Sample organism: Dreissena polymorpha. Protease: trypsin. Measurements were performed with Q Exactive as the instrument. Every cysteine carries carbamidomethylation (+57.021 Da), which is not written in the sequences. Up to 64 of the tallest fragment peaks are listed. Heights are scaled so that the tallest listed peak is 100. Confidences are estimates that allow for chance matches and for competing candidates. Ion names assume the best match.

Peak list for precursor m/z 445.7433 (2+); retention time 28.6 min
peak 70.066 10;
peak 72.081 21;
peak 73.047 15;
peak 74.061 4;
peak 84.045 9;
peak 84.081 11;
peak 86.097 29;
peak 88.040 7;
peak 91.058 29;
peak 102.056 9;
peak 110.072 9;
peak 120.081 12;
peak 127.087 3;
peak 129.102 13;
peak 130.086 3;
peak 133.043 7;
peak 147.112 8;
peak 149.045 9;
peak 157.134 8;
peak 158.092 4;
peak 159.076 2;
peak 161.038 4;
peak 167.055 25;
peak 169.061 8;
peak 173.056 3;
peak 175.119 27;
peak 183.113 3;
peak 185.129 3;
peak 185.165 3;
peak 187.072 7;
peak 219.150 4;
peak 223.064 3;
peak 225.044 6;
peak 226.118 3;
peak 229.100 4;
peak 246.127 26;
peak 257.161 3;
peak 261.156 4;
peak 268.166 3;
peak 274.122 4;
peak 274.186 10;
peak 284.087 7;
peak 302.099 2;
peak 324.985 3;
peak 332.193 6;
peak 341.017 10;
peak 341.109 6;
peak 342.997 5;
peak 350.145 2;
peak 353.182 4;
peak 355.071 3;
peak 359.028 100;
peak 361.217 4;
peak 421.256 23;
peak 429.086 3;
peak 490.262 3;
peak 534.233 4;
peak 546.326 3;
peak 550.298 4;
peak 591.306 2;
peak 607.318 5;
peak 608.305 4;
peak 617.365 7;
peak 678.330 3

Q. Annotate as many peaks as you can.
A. y1 = 147.11, y2 = 261.16, y3 = 332.19, y5 = 546.33, y6 = 617.37, b2 = 274.12, y1-18 = 129.10, y1-17 = 130.09, a1 = 133.04, a2 = 246.13, imm. T = 74.06, imm. K-17 = 84.08, imm. L/I = 86.10

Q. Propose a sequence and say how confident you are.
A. CLATIANK, 99%

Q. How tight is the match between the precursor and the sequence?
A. Since the calculated m/z is 445.7418, the error works out to +3.3 ppm.